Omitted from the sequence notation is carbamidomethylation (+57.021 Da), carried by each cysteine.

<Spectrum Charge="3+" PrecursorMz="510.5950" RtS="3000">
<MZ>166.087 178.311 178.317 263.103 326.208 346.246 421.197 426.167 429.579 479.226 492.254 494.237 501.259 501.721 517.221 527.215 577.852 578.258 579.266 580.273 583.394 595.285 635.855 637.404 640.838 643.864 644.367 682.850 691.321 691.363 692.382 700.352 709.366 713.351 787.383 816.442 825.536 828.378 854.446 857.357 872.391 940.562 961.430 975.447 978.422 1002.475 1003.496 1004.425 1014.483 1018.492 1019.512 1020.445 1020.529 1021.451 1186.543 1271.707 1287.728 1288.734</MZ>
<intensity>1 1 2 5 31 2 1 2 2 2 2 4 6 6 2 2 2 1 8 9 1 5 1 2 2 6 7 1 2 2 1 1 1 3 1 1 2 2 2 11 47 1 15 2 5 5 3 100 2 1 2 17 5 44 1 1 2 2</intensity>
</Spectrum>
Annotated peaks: c12++ 691.36, c11++ 640.84, z4+ 479.23, c3+ 346.25, y1+ 166.09, b12++ 682.85, z10+H+ 1186.54
Top candidate: LSKHM[+15.9949]PPEVLDTF
Confidence: likely, 80%

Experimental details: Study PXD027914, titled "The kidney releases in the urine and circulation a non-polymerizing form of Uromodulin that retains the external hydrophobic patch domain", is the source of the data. Sample source (organism): Homo sapiens. Conditions of this sample: method: Orbitrap Fusion Lumos, chymotrypsin digest, EThcD. The protease here was chymotrypsin. Fragmentation type: EThcD.